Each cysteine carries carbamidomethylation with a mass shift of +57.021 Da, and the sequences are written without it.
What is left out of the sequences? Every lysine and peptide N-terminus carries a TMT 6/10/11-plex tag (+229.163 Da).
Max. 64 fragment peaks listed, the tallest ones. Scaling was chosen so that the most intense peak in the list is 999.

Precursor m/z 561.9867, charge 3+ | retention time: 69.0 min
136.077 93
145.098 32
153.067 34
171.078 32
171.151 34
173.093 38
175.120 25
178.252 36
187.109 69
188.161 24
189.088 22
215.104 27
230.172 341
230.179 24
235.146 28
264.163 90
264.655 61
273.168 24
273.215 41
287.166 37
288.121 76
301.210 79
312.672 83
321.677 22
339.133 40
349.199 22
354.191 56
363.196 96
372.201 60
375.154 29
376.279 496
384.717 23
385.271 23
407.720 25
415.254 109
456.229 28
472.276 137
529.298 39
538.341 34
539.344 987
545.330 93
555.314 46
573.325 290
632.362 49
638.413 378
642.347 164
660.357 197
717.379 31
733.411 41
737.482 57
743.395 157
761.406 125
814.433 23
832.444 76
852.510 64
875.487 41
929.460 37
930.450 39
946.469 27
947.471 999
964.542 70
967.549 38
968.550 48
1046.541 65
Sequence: ANGTSTADVVYK (prob. 99%)
PTMs: only the fixed ones
Molecular formula: C68[13C]8H124N16[15N]2O24
Explained intensity: 82%
Backbone bonds with an ion: 11 of 11
Assigned peaks: {"136.08": "Imm-Y", "145.10": "TA-CO internal", "171.08": "TS-H2O internal", "173.09": "TA internal", "187.11": "DV-CO internal", "189.09": "TS internal", "215.10": "DV internal", "230.17": "whole tag", "273.22": "a1+", "288.12": "TAD internal", "301.21": "b1+", "375.15": "STAD internal", "376.28": "y1+", "415.25": "b2+", "472.28": "b3+", "539.34": "y2+", "545.33": "a4+", "555.31": "b4-H2O+", "573.33": "b4+", "632.36": "a5+", "638.41": "y3+", "642.35": "b5-H2O+", "660.36": "b5+", "733.41": "a6+", "737.48": "y4+", "743.40": "b6-H2O+", "761.41": "b6+", "814.43": "b7-H2O+", "832.44": "b7+", "852.51": "y5+", "929.46": "b8-H2O+", "930.45": "b8-NH3+", "947.47": "b8+", "1046.54": "b9+"}

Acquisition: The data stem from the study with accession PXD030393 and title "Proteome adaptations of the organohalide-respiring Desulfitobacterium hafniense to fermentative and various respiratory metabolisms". Species sampled: Desulfitobacterium hafniense DCB-2. Sample details: strain: DCB-2; material: cells; extract: OFF-Gel peptide fraction; fraction: 06. Proteins were proteolysed with trypsin. Fragmentation was carried out by HCD, with Orbitrap Fusion Lumos as the instrument.